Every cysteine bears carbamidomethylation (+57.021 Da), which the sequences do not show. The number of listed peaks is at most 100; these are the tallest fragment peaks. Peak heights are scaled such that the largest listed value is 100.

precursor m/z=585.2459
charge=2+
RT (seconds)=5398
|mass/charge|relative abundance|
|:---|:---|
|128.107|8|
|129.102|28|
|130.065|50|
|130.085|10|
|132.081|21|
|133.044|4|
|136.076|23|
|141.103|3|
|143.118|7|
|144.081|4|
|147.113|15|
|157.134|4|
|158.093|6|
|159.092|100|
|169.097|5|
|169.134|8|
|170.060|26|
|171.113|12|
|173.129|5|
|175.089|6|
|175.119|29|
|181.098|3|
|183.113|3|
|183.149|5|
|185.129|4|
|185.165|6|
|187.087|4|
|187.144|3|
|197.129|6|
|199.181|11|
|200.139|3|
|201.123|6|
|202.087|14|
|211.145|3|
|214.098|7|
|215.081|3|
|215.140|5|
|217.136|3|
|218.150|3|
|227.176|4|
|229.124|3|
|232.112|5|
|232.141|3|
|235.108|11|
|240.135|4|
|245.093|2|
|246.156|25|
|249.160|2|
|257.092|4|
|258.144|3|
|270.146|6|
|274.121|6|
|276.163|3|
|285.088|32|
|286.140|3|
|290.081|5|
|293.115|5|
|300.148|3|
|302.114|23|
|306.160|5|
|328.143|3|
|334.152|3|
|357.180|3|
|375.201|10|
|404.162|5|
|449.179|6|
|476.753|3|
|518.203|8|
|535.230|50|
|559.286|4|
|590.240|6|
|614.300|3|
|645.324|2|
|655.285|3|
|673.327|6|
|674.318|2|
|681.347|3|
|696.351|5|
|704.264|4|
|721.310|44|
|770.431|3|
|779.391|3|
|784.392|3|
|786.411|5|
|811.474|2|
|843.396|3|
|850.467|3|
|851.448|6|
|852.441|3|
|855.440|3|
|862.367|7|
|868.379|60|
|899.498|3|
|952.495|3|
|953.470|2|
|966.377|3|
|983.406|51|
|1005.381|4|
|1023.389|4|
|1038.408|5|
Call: WDFWCEAR (confident, 99%)
Mods: only the fixed ones; Monoisotopic mass: 1168.4760 Da; Matched intensity: 44%; Cleavages seen: 7 of 7; Organism: Bombyx mori; Precursor neutral mass: 1168.477 Da; Residues the ladder does not order: none
Fragment annotation: 175.12 = y1 | 246.16 = y2 | 375.20 = y3 | 535.23 = y4 | 721.31 = y5 | 868.38 = y6 | 983.41 = y7 | 302.11 = b2 | 449.18 = b3 | 158.09 = y1-NH3 | 518.20 = y4-NH3 | 966.38 = y7-NH3 | 274.12 = a2 | 290.08 = int. CE | 133.04 = immonium C(cam) | 159.09 = immonium W

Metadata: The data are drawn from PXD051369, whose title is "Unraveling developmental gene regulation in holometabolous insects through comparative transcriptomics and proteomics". organism=Bombyx mori. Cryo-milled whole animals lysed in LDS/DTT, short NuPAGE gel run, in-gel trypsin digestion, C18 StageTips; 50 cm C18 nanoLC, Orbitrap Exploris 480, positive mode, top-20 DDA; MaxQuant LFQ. The sample: material: whole animal; time: pupa, day 3 post-pupation; stage: pupa. Digestion of the proteins employed trypsin. Setup: Orbitrap Exploris 480, HCD.